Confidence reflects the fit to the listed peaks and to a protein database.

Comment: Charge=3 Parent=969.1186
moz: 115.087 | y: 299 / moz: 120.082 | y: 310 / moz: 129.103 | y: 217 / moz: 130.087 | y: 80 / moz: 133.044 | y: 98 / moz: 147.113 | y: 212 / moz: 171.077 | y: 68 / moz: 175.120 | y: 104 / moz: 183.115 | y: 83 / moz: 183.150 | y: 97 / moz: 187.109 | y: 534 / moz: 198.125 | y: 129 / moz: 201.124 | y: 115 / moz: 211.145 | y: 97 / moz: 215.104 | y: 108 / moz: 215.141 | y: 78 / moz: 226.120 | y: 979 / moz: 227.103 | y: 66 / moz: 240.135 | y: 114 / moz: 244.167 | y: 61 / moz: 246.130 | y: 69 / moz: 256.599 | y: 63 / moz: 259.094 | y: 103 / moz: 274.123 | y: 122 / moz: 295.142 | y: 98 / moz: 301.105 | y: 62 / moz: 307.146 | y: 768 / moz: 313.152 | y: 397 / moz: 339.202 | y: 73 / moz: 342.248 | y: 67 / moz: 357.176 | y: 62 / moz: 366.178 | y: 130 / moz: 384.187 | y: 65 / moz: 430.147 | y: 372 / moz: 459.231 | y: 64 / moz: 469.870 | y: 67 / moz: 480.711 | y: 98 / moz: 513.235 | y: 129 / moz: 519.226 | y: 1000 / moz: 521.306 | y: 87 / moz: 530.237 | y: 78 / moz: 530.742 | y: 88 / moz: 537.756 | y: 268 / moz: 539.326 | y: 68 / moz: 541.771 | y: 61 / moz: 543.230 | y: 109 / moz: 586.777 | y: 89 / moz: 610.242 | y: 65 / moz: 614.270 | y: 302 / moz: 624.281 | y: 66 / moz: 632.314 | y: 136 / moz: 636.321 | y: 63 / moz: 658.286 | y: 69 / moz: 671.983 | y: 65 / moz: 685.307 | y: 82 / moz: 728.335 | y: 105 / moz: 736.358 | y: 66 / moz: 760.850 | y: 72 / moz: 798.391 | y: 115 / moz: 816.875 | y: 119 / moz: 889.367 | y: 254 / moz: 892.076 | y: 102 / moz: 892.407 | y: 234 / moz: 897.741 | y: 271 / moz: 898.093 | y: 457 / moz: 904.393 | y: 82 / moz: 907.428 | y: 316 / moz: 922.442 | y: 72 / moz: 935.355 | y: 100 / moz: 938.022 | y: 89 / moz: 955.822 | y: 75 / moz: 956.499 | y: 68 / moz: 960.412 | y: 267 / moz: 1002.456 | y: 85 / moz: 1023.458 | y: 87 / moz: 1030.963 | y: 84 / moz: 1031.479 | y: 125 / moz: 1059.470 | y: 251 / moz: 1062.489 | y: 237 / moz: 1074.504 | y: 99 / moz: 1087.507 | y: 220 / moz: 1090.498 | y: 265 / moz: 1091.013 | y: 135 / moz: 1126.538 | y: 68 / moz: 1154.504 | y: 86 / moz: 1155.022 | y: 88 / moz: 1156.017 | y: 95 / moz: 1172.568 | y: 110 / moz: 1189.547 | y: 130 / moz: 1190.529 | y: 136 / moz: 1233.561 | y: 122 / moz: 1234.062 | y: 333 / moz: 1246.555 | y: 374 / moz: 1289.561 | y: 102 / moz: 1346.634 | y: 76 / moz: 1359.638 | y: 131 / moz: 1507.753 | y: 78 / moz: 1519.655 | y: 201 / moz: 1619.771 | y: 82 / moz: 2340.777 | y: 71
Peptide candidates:
- DVPQSAEGGFDAVIC(cam)LGN(deam)SFAHLPDC(cam)K, 0.99
PTMs: carbamidomethylation on C15, deamidation on N18 and carbamidomethylation on C26
Chemical formula: C125H189N33O43S2
Explained intensity: 39%
Protein match: Glycine N-methyltransferase (GNMT, Q14749)
Position in protein: 124-150
Species: Homo sapiens
Observed mass: 2904.334 Da
Residues whose order the peaks leave open: D1-V2, P3-Q4, S5-V13, S19-H22, P24-D25
Labelled peaks: imm F at 120.082, y1-H2O at 129.103, y1-NH3 at 130.087, imm C(cam) at 133.044, y1 at 147.113, a2 at 187.109, b2 at 215.104, internal-PQS-H2O at 295.142, y2 at 307.146, internal-PQS at 313.152, internal-PQSA at 384.187, internal-PQSAE at 513.235, y4 at 519.226, y9++ at 537.756, y5 at 632.314, y14++ at 816.875, y25+++ at 897.741, y9 at 1074.504, y10 at 1189.547, y23++ at 1233.561, b24-NH3++ at 1234.062, y11 at 1246.555, y12 at 1359.638, y13 at 1519.655

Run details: Sample organism: Homo sapiens. Sample details: method: Q Exactive, LC-MS/MS. Protease for the digest: trypsin. Spectra were acquired by HCD fragmentation.